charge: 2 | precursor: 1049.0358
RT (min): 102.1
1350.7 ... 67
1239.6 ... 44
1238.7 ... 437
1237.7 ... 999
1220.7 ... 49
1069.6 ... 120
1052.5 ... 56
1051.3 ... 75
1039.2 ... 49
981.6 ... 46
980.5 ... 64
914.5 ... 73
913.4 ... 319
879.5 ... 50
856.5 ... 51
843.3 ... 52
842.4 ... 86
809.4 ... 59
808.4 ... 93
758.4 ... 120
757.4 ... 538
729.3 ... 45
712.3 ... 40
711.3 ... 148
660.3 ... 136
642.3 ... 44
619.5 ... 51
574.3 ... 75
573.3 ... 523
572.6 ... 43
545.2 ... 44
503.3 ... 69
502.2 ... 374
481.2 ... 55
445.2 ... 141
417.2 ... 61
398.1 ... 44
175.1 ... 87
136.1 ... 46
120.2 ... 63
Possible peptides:
* [Gln->pyro-Glu]-QSVFGASSLPAGVGVPEQLDR (confident)
Chemical formula: C92H145N25O31; Mass error: +1.5 ppm; Matched intensity: 82%; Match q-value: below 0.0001; Protein: Inositol 1,4,5-trisphosphate-gated calcium channel ITPR3 (Itpr3, P70227); Residues: 933-953; Species: Mus musculus; Stretches of unproven order: Q1-F4, P10-A11, G12-V13, P16-D20
Peaks accounted for:
120.2,imm F
175.1,y1
417.2,a4
445.2,b4
502.2,b5
503.3,b5 iso1
545.2,a6
573.3,b6
574.3,b6 iso1
619.5,y12++
660.3,b7 or y5
729.3,b8-H2O
757.4,y6
758.4,y6 iso1
842.4,b9-H2O
856.5,y7
913.4,y8
914.5,y8 iso1
1069.6,y10
1220.7,y12-NH3
1237.7,y12
1238.7,y12 iso1
1350.7,y13

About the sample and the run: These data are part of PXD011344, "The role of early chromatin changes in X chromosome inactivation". Origin (species): Mus musculus. Recorded for this sample: strain: TX1072 female embryonic stem cell line or derived clone; material: embryonic stem cell nuclear extract; extract: anti-FLAG immunoprecipitation, on-bead digest. Digestion was done with trypsin. Setup: Orbitrap Fusion, HCD. Fragments were measured at unit resolution, so match them within 0.5 m/z.